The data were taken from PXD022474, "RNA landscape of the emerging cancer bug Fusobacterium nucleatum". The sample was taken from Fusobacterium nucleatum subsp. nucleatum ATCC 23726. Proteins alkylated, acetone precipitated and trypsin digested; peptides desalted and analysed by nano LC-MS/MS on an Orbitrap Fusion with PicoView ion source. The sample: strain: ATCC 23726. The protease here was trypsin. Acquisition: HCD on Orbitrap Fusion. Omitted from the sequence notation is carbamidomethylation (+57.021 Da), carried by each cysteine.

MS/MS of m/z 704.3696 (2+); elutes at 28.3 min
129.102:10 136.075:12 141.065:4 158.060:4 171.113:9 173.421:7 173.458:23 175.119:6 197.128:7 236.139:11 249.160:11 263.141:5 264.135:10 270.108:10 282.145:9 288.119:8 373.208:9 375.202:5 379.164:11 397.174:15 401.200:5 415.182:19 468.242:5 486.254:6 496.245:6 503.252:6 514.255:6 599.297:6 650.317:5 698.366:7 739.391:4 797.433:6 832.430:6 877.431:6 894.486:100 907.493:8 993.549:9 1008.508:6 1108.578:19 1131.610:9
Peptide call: LGEDVNMNKFLK
Chance of being right: 90%
Theoretical neutral mass: 1406.7228 Da
Share of listed intensity explained: 48%
Cleavages seen: 4 of 11
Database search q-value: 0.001
Protein match: 3-dehydroquinate synthase (aroB, A0AAX3MFF5)
Position in protein: 393-404
Protein's organism: Fusobacterium nucleatum
Assignments:
* 894.486 = y(7)
* 415.182 = b(4)
* 1108.578 = y(9)
* 397.174 = b(4)-H2O
* 129.102 = y(1)-H2O
* 993.549 = y(8)
* 282.145 = b(3)-H2O
* 171.113 = b(2)
* 496.245 = b(5)-H2O
* 514.255 = b(5)
* 486.254 = a(5)